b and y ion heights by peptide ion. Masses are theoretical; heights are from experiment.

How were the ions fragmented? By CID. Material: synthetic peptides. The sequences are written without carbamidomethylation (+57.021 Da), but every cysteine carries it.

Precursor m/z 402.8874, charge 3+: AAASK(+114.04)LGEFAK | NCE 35
add_peak(143.08, 8) b2;
add_peak(214.12, 2) b3;
add_peak(272.15, 3) b5++;
add_peak(276.14, 2) y5++;
add_peak(301.15, 2) b4;
add_peak(328.69, 9) b6++;
add_peak(332.69, 2) y6++;
add_peak(357.20, 2) b7++;
add_peak(365.22, 6) y3;
add_peak(453.76, 5) y7++;
add_peak(494.26, 4) y4;
add_peak(495.26, 2) b9++;
add_peak(497.27, 12) y8++;
add_peak(532.79, 100) y9++;
add_peak(543.29, 2) b5;
add_peak(551.28, 27) y5;
add_peak(568.31, 12) y10++;
add_peak(656.37, 1) b6;
add_peak(664.37, 6) y6

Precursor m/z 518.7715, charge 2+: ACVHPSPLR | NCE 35
add_peak(175.12, 2) y1;
add_peak(232.08, 7) b2;
add_peak(285.17, 1) y5++;
add_peak(331.14, 4) b3;
add_peak(353.70, 17) y6++;
add_peak(385.26, 3) y3;
add_peak(403.24, 6) y7++;
add_peak(468.20, 43) b4;
add_peak(472.29, 4) y4;
add_peak(483.25, 4) y8++;
add_peak(565.26, 1) b5;
add_peak(569.34, 100) y5;
add_peak(652.29, 2) b6;
add_peak(706.40, 23) y6;
add_peak(805.47, 8) y7;
add_peak(862.42, 4) b8

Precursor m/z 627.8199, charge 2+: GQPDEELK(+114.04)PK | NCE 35
add_peak(186.09, 1) b2;
add_peak(244.17, 4) y2;
add_peak(486.30, 4) y3;
add_peak(486.75, 1) y7++;
add_peak(535.28, 100) y8++;
add_peak(599.39, 2) y4;
add_peak(728.43, 1) y5;
add_peak(769.34, 3) b7;
add_peak(857.47, 1) y6;
add_peak(1011.47, 7) b8;
add_peak(1069.55, 17) y8

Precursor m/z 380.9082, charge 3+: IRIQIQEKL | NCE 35
add_peak(132.10, 3) y1;
add_peak(256.17, 41) b4++;
add_peak(259.15, 17) y4++;
add_peak(260.20, 6) y2;
add_peak(270.19, 21) b2;
add_peak(312.71, 67) b5++;
add_peak(315.69, 32) y5++;
add_peak(389.24, 35) y3;
add_peak(436.27, 29) y7++;
add_peak(441.26, 8) b7++;
add_peak(505.31, 27) b8++;
add_peak(511.34, 97) b4;
add_peak(514.32, 16) y8++;
add_peak(517.30, 100) y4;
add_peak(624.42, 17) b5;
add_peak(630.38, 22) y5;
add_peak(881.52, 3) b7

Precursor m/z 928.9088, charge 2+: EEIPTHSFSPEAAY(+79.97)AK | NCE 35
add_peak(461.18, 9) y3;
add_peak(532.22, 5) y4;
add_peak(563.26, 1) b10++;
add_peak(570.28, 2) b5;
add_peak(603.25, 13) y5;
add_peak(644.27, 6) y11++;
add_peak(694.80, 4) y12++;
add_peak(698.82, 2) b13++;
add_peak(707.34, 4) b6;
add_peak(732.30, 3) y6;
add_peak(743.32, 100) y13++;
add_peak(794.37, 4) b7;
add_peak(799.87, 24) y14++;
add_peak(820.34, 2) b14++;
add_peak(829.35, 31) y7;
add_peak(855.86, 7) b15++;
add_peak(864.39, 6) y15++;
add_peak(916.38, 13) y8;
add_peak(941.44, 3) b8;
add_peak(1028.47, 8) b9;
add_peak(1063.45, 11) y9;
add_peak(1150.48, 23) y10;
add_peak(1254.56, 4) b11;
add_peak(1287.54, 5) y11;
add_peak(1325.60, 3) b12;
add_peak(1388.59, 2) y12;
add_peak(1396.64, 4) b13;
add_peak(1485.64, 7) y13;
add_peak(1639.67, 1) b14;
add_peak(1710.70, 2) b15

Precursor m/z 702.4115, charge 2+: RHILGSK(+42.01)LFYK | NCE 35
add_peak(294.17, 3) b2;
add_peak(310.18, 25) y2;
add_peak(407.25, 8) b3;
add_peak(417.75, 25) b7++;
add_peak(442.75, 4) y7++;
add_peak(457.24, 27) y3;
add_peak(474.29, 42) b8++;
add_peak(499.29, 2) y8++;
add_peak(520.34, 19) b4;
add_peak(547.83, 58) b9++;
add_peak(570.33, 16) y4;
add_peak(577.36, 8) b5;
add_peak(624.36, 8) y10++;
add_peak(629.36, 36) b10++;
add_peak(664.39, 6) b6;
add_peak(740.43, 6) y5;
add_peak(827.47, 6) y6;
add_peak(834.49, 31) b7;
add_peak(884.49, 17) y7;
add_peak(947.58, 69) b8;
add_peak(997.57, 15) y8;
add_peak(1094.65, 100) b9;
add_peak(1110.66, 7) y9;
add_peak(1247.71, 23) y10;
add_peak(1257.71, 48) b10

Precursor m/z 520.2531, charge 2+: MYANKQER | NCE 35
add_peak(175.12, 22) y1;
add_peak(280.66, 2) y4++;
add_peak(295.11, 26) b2;
add_peak(304.16, 11) y2;
add_peak(337.68, 2) y5++;
add_peak(366.15, 17) b3;
add_peak(368.68, 4) b6++;
add_peak(373.20, 59) y6++;
add_peak(432.22, 43) y3;
add_peak(433.20, 7) b7++;
add_peak(454.73, 61) y7++;
add_peak(480.19, 20) b4;
add_peak(560.32, 22) y4;
add_peak(608.29, 13) b5;
add_peak(674.36, 48) y5;
add_peak(736.34, 17) b6;
add_peak(745.40, 100) y6;
add_peak(865.39, 17) b7;
add_peak(908.46, 17) y7